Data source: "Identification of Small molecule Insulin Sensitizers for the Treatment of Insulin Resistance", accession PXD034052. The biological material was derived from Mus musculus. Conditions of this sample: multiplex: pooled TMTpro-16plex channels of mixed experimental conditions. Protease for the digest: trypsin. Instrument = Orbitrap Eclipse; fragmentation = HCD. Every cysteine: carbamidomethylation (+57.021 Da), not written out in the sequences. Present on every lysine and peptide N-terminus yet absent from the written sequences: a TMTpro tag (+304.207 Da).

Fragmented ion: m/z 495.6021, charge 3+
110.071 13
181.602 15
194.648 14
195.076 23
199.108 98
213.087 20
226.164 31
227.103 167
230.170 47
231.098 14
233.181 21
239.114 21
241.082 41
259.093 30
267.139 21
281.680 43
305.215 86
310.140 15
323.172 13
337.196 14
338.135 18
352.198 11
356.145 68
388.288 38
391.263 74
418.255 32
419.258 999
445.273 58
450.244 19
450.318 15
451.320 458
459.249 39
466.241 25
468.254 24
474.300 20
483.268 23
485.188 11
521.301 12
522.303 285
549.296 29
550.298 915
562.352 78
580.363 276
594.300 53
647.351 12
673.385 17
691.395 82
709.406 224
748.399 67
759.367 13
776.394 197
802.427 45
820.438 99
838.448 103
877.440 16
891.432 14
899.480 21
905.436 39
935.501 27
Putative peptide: NMPEEEK
Est. probability: 0.99
Monoisotopic mass: 1483.7838 Da
Explained intensity: 87%
Cleavages seen: 6 of 6
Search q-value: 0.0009
From protein: Tetratricopeptide repeat protein 1 (Ttc1, Q91Z38)
Residues: 103-109
Taxon: Mus musculus
Measured neutral mass: 1483.784 Da
What each peak is: 451.320: y(1); 226.164: y(1)++; 580.363: y(2); 709.406: y(3); 838.448: y(4); 935.501: y(5); 468.254: y(5)++; 419.258: b(1); 550.298: b(2); 647.351: b(3); 776.394: b(4); 905.436: b(5); 562.352: y(2)-H2O; 281.680: y(2)-H2O++; 691.395: y(3)-H2O; 820.438: y(4)-H2O; 459.249: y(5)-H2O++; 759.367: b(4)-NH3; 391.263: a(1); 522.303: a(2); 748.399: a(4); 877.440: a(5); 199.108: internal PE-CO; 227.103: internal PE; 231.098: internal EE-CO; 241.082: internal EE-H2O; 259.093: internal EE; 338.135: internal PEE-H2O; 356.145: internal PEE; 485.188: internal PEEE; 305.215: tag ion